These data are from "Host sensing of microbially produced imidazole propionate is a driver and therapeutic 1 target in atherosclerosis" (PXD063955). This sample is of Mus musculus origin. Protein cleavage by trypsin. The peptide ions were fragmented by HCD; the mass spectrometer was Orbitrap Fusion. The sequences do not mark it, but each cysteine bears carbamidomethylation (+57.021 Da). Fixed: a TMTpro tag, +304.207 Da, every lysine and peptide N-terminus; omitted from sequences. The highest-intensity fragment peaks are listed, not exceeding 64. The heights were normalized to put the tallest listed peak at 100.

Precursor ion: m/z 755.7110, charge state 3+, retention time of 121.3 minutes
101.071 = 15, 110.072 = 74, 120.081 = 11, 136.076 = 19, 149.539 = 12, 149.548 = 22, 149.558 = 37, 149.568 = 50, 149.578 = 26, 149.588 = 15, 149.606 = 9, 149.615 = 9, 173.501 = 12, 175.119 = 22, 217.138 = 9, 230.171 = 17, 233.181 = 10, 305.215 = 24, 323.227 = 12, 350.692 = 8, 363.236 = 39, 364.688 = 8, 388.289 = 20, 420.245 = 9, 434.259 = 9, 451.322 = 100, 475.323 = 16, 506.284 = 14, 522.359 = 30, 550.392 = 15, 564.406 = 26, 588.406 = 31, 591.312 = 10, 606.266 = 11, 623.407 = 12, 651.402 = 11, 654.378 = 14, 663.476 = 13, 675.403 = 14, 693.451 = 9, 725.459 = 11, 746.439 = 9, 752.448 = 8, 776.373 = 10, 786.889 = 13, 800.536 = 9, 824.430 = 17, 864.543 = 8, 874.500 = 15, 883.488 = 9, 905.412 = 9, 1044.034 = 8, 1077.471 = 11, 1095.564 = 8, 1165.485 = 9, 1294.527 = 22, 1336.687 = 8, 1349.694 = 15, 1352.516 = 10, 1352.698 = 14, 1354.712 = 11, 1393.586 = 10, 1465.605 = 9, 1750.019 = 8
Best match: AVLHFVEGGECEEETVR - 0.90
Formula: C91[13C]7H154N24[15N]2O33S
Calculated monoisotopic mass: 2264.1068 Da
Matched intensity: 25%
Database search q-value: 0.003
Protein: Interferon-related developmental regulator 2 (Ifrd2, Q9D8U0)
Location: 334-350
Observed mass: 2264.111 Da
Residues the ladder does not order: A1-V2, G8-V16
Fragment assignments:
| m/z | ion |
|---|---|
| 110.072 | immonium H |
| 120.081 | immonium F |
| 175.119 | y1 |
| 305.215 | cleaved tag |
| 363.236 | b4^2 |
| 475.323 | b2 |
| 588.406 | b3 |
| 725.459 | b4 |
| 1165.485 | y10 |
| 1294.527 | y11 |
| 1393.586 | y12 |